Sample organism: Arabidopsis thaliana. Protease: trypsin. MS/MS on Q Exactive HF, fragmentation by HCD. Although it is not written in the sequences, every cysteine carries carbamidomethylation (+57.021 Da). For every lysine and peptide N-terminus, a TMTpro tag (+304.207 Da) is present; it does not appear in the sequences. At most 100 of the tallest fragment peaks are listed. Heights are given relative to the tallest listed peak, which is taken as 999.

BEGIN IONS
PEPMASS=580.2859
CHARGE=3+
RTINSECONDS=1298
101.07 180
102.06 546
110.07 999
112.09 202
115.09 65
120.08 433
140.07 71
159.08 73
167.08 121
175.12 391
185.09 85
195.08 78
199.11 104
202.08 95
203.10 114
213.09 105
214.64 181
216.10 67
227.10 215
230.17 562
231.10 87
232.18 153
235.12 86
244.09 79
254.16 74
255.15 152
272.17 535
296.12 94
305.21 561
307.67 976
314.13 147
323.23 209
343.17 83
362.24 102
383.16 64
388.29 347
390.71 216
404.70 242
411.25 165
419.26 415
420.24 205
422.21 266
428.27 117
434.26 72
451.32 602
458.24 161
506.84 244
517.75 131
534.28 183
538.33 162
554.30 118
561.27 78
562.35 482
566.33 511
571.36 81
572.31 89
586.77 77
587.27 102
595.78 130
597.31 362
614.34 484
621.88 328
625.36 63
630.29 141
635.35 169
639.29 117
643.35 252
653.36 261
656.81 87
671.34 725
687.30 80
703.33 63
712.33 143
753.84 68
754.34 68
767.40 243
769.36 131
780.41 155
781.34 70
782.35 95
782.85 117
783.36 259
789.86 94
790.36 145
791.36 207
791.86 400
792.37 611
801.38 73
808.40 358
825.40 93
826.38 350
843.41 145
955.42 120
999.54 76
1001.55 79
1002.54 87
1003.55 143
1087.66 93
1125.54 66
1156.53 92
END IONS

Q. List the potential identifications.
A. GGFSNEGGDGERPR
ID confidence: 0.99

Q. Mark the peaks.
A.
- y5++, 307.67
- whole tag, 305.21
- immonium E, 102.06
- y2, 272.17
- b3, 566.33
- y5, 614.34
- immonium F, 120.08
- b2, 419.26
- y1, 175.12
- y5-NH3, 597.31
- y8-NH3, 826.38
- y8++, 422.21
- b4, 653.36
- b5, 767.40
- immonium R-NH3, 112.09
- y3++, 214.64
- b4-H2O, 635.35
- y3-NH3, 411.25
- a3, 538.33
- y2-NH3, 255.15
- y8, 843.41
- y6-NH3, 712.33
- y7-NH3, 769.36
- y9-NH3, 955.42
- y3, 428.27
- b1, 362.24
- y11++, 587.27
- y8-H2O, 825.40
- GER internal, 343.17
- EGG internal, 244.09
- y2-H2O, 254.16
- a4, 625.36

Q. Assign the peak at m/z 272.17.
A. m/z: 272.17 | Ion: y2 | Description: the last 2 residues (PR), charge 1+

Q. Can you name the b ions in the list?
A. b1, b2, b3, b4 and b5.

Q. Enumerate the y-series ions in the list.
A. y1, y2, y3, y5, y8 and y11.